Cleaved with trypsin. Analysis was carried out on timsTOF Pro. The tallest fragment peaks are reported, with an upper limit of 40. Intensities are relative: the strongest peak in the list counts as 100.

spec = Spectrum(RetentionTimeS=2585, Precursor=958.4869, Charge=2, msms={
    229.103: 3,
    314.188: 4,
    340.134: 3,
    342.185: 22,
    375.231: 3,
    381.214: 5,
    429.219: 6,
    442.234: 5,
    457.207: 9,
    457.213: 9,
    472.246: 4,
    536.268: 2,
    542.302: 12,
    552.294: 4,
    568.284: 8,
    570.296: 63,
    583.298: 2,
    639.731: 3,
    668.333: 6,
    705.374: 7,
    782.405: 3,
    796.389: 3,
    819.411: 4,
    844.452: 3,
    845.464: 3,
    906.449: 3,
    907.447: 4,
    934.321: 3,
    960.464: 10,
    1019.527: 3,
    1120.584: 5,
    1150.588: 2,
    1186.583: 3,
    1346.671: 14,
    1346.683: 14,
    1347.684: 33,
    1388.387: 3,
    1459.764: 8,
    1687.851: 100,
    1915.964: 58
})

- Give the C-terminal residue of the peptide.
  R = arginine.

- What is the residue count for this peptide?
  Number of residues: 17.

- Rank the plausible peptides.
  1) VEPMLPETLSNGLC[Carbamidomethyl]SLR: almost certain, 99%

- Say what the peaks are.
    1687.851 y15
  570.296 b5
  1915.964 parent
  342.185 internal PML
  1346.671 y12
  542.302 a5
  457.213 b4
  568.284 internal PMLPE
  1459.764 y13
  705.374 y6
  429.219 a4
  1120.584 y10
  552.294 b5-18
  819.411 y7
  229.103 internal PM
  796.389 b7
  906.449 y8
  375.231 y3
  1019.527 y9